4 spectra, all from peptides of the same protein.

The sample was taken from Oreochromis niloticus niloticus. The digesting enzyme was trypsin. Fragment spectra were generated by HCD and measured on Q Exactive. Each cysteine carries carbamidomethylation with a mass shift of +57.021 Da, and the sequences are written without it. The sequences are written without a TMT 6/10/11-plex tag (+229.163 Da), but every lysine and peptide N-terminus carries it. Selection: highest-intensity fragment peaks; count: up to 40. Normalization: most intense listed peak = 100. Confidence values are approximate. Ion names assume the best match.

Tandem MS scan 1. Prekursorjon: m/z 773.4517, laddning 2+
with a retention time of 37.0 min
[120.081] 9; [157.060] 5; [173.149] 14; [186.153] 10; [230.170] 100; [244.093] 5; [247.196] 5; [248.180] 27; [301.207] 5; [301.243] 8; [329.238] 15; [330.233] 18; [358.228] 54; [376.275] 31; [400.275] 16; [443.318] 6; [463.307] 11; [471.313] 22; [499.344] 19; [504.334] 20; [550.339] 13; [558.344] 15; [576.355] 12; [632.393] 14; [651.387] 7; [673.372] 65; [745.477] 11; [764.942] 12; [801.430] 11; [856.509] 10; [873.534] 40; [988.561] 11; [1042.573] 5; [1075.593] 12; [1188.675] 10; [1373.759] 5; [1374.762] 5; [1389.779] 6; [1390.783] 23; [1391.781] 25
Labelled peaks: 230.170 -> whole tag, 244.093 -> internal N[Deamidated]Q, 330.233 -> a1, 358.228 -> b1, 376.275 -> y1, 443.318 -> a2, 471.313 -> b2, 504.334 -> y2, 558.344 -> b3, 632.393 -> y3, 673.372 -> b4, 745.477 -> y4, 764.942 -> parent-NH3²⁺, 801.430 -> b5, 856.509 -> y5-NH3, 873.534 -> y5, 988.561 -> y6, 1042.573 -> b7, 1075.593 -> y7, 1188.675 -> y8
Candidates, best first:
1) QLSN[Deamidated]QLQQK - 99%

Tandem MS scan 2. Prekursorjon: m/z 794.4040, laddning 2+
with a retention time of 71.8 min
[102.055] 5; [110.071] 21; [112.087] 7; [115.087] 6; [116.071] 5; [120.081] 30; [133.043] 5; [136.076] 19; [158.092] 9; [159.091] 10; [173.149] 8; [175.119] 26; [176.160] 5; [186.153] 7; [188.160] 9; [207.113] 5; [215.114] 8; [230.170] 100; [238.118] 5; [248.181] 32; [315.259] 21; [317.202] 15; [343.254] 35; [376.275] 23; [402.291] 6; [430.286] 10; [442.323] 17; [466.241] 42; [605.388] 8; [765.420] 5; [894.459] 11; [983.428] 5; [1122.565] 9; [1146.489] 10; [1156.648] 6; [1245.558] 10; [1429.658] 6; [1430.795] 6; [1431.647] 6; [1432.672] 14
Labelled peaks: 102.055 -> imm E, 112.087 -> imm R-NH3, 120.081 -> imm F, 133.043 -> imm C(cam), 136.076 -> imm Y, 158.092 -> y1-NH3, 175.119 -> y1, 215.114 -> y2-NH3, 230.170 -> whole tag, 315.259 -> a1, 343.254 -> b1, 442.323 -> b2, 466.241 -> y4, 605.388 -> b3, 765.420 -> b4, 894.459 -> b5, 983.428 -> y8, 1122.565 -> b7, 1146.489 -> y9, 1245.558 -> y10
Candidates, best first:
1) LVYCEIDSFGR - 99%

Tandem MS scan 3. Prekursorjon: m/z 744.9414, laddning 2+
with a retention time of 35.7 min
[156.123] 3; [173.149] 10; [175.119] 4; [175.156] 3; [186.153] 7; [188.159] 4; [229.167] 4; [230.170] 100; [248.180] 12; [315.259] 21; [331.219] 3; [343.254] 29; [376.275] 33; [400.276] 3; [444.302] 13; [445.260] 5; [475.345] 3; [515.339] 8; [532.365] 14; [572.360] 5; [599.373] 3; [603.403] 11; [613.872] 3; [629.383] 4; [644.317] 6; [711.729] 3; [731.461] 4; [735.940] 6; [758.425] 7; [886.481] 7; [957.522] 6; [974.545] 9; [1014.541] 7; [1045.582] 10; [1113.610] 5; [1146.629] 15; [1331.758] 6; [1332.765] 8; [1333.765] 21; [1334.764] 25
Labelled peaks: 230.170 -> whole tag, 315.259 -> a1, 343.254 -> b1, 376.275 -> y1, 444.302 -> b2, 475.345 -> y2, 515.339 -> b3, 532.365 -> y3, 572.360 -> b4, 603.403 -> y4, 629.383 -> b5, 731.461 -> y5, 735.940 -> parent-H2O²⁺, 758.425 -> b6, 886.481 -> b7, 957.522 -> b8, 974.545 -> y8, 1014.541 -> b9, 1045.582 -> y9, 1113.610 -> b10, 1146.629 -> y10
Candidates, best first:
1) ITAGGQ[Deamidated]QAGVK - 99%

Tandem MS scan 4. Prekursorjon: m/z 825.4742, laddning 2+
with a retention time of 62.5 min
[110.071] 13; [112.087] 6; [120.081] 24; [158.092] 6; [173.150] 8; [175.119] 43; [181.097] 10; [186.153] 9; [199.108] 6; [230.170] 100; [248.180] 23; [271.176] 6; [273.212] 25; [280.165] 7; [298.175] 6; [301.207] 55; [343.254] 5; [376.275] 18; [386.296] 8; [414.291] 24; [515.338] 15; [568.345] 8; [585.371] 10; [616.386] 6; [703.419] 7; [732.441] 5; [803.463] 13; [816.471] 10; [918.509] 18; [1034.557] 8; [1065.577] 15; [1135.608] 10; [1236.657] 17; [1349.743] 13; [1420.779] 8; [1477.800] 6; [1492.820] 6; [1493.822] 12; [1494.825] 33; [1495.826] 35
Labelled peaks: 112.087 -> imm R-NH3, 120.081 -> imm F, 158.092 -> y1-NH3, 175.119 -> y1, 181.097 -> internal PT-H2O, 199.108 -> internal PT, 230.170 -> whole tag, 271.176 -> y2-NH3, 273.212 -> a1, 280.165 -> internal PTV-H2O, 298.175 -> internal PTV, 301.207 -> b1, 386.296 -> a2, 414.291 -> b2, 515.338 -> b3, 568.345 -> y5-NH3, 585.371 -> y5, 616.386 -> b4, 703.419 -> b5, 732.441 -> y6, 816.471 -> parent-H2O²⁺, 918.509 -> b7, 1034.557 -> y9, 1065.577 -> b8, 1135.608 -> y10, 1236.657 -> y11, 1349.743 -> y12
Candidates, best first:
1) ALTTSTNFPTVLR - 99%

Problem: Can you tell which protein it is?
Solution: Fibrinogen gamma chain (FGG, I3JVB3).

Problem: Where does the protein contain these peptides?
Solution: QLSNQLQQK (146-154), LVYCEIDSFGR (199-209), ALTTSTNFPTVLR (255-267), ITAGGQQAGVK (413-423).

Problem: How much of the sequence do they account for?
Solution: That is 44 of 431 residues, so 10%.